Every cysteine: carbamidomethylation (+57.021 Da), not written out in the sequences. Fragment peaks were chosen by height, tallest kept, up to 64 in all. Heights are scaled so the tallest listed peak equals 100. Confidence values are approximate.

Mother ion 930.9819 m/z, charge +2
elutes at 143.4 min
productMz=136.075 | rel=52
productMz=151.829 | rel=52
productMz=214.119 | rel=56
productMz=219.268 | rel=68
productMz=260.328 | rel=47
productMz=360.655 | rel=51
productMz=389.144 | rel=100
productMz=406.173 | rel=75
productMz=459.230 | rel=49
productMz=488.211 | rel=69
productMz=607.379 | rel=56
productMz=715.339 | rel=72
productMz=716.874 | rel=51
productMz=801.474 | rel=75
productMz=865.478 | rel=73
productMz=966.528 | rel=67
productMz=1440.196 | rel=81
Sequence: QYNVNLYTPTM(ox)LIFK (weak)
Observed mass: 1859.949 Da
Peak labels: 865.48: y_7 | 966.53: y_8 | 406.17: b_3 | 389.14: b_3-NH3 | 488.21: b_4-NH3 | 715.34: b_6-NH3 | 214.12: internal NV | 459.23: internal PTM(ox)L | 136.08: imm. Y

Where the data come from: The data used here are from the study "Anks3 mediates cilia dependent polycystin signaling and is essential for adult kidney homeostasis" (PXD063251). Sample source (organism): Mus musculus. Conditions of this sample: strain: Pkd1 flox/flox; Pax8rtTA; TetOCre; material: primary kidney cell culture; extract: anti-Anks3 immunoprecipitate, 75 kDa gel band. Proteolytic enzyme: trypsin. Mass spectrometer used: Q Exactive Plus.